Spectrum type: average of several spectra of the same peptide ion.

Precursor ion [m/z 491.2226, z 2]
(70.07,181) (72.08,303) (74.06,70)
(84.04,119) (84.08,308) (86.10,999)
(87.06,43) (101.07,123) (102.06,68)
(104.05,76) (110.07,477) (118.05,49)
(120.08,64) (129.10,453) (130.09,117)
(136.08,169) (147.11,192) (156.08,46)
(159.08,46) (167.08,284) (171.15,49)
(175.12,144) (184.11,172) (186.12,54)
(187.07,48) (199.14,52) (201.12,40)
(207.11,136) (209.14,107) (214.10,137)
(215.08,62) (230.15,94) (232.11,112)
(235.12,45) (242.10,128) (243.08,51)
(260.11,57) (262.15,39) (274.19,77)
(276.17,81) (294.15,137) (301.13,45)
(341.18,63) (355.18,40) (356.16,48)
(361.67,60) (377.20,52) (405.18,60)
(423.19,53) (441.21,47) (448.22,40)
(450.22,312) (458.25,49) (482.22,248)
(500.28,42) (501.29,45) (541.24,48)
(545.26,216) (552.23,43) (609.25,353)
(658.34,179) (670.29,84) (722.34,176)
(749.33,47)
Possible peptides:
- QMLGEEM(ox)K	99%
Mods: oxidation on M7
Formula: C39H68N10O15S2
Matched intensity: 56%
Protein match: Malate synthase A (aceB, P08997)
Location: 481-488
Residues the ladder does not order: Q1-M2
Ions assigned: 84.04 Imm-E-H2O, 84.08 Imm-K-NH3, 86.10 Imm-L/I, 101.07 a1, 102.06 Imm-E, 104.05 Imm-M, 129.10 y1-H2O, 130.09 y1-NH3, 147.11 y1, 230.15 y2-CH4SO, 232.11 a2, 242.10 b2-H2O, 243.08 b2-NH3, 260.11 b2, 294.15 y2, 355.18 b3-H2O, 356.16 b3-NH3, 361.67 y6++, 405.18 y3-H2O, 423.19 y3, 482.22 parent-H2O++, 541.24 b5-H2O, 545.26 y5-CH4SO, 552.23 y4, 609.25 y5, 658.34 y6-CH4SO, 670.29 b6-H2O, 722.34 y6

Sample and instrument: Sample from Escherichia coli. Fragmentation mode: HCD.